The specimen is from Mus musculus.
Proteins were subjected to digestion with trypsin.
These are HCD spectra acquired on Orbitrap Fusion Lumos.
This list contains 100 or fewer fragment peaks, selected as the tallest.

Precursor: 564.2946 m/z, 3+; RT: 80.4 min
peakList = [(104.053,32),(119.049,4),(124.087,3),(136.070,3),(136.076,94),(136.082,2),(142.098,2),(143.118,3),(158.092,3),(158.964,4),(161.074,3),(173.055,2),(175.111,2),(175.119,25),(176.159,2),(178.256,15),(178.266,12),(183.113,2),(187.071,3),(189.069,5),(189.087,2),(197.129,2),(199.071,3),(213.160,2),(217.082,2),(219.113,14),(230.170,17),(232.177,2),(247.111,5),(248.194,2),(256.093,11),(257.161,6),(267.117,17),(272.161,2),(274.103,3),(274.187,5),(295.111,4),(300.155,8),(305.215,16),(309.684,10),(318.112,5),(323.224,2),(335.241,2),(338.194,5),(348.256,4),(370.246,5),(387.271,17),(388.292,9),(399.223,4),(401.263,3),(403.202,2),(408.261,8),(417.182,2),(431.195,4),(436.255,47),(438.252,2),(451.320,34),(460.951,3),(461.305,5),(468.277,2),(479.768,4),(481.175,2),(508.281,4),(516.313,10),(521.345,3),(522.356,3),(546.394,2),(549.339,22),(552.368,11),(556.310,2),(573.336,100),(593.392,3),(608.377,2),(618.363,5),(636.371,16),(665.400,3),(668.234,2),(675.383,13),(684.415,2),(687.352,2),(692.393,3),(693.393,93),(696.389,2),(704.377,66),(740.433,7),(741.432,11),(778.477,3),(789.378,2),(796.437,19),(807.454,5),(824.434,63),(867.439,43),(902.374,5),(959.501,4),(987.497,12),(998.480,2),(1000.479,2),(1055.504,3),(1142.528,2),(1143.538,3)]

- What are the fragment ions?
  m/z 104.05: M immonium
m/z 136.08: Y immonium
m/z 158.09: y1-17
m/z 161.07: internal GM-28
m/z 175.12: y1
m/z 187.07: internal GE
m/z 189.07: internal GM
m/z 213.16: internal LV
m/z 257.16: y2-17
m/z 267.12: internal MY-28
m/z 274.19: y2
m/z 295.11: internal MY
m/z 300.16: internal GEL
m/z 305.22: whole tag
m/z 318.11: internal MGE
m/z 370.25: y3-17
m/z 387.27: y3
m/z 399.22: internal GELV
m/z 408.26: a1
m/z 431.20: internal MGEL
m/z 436.26: b1
m/z 481.18: internal YMGE
m/z 516.31: y4
m/z 521.35: a2
m/z 549.34: b2
m/z 556.31: y5-17
m/z 573.34: y5
m/z 608.38: a3
m/z 618.36: b3-18
m/z 636.37: b3
m/z 665.40: a4
m/z 675.38: b4-18
m/z 687.35: y6-17
m/z 693.39: b4
m/z 704.38: y6
m/z 796.44: a5
m/z 824.43: b5
m/z 867.44: y7
m/z 959.50: a6
m/z 987.50: b6
m/z 998.48: y8
m/z 1055.50: y9
m/z 1142.53: y10
m/z 1143.54: y10 iso1

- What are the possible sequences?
  (+304.21)-MISGMYMGELVR
Probability correct: 99%
Competing matches: none

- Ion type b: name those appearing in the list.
  b1, b2, b3, b4, b5 and b6.

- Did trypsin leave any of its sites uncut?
  None.